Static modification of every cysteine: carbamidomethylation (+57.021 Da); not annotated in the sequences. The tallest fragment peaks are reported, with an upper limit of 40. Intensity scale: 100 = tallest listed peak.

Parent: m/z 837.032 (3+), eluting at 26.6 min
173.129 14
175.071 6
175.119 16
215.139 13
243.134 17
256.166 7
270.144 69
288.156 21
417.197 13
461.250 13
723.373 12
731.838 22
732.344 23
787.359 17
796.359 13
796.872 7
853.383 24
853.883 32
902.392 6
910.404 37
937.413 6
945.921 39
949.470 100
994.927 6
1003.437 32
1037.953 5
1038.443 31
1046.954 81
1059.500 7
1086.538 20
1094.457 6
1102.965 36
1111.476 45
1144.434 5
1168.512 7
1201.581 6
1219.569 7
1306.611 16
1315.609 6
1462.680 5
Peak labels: y1 +R (175.12); y4 +QSA (461.25); y6 +YV (723.37); y8 +PE (949.47); y9 +H (1086.54); y10 +D (1201.58); y11 +N (1315.61); y12 +F (1462.68); y12++ (731.84); y13++ +E (796.36); y14++ +N (853.38); y15++ +N (910.40); y16++ +A (945.92); y17++ +D (1003.44); y18++ +S (1046.95); y19++ +E (1111.48); b2 +SS (175.07); b3 +I (288.16); b4 +E (417.20); y13-H2O++ (787.36); y16-NH3++ (937.41); y17-NH3++ (994.93); y18-H2O++ (1037.95); y18-NH3++ (1038.44); y19-NH3++ (1102.97); b3-H2O (270.14); int. IE-CO (215.14); int. IE (243.13); y12++ iso1 (732.34); y14++ iso1 (853.88)
Best candidate: SSIESDANNEFNDHPEYVQSAR (confident, 99%)
Calculated monoisotopic mass: 2508.0789 Da
Cleavages seen: 16 of 21
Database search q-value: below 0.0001
Protein: Vitellogenin (NEZAVI_LOCUS339, A0A9P0E0R0)
Location: 782-803
Stretches of unproven order: P15-E16, Y17-V18, Q19-A21

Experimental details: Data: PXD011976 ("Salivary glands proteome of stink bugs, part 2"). The origin of the sample is Nezara viridula. The sample: material: salivary glands; sex and stage: mature female; extract: soluble protein extract, trypsin digest. Digestion enzyme: trypsin. Analysis was carried out on Q Exactive Plus.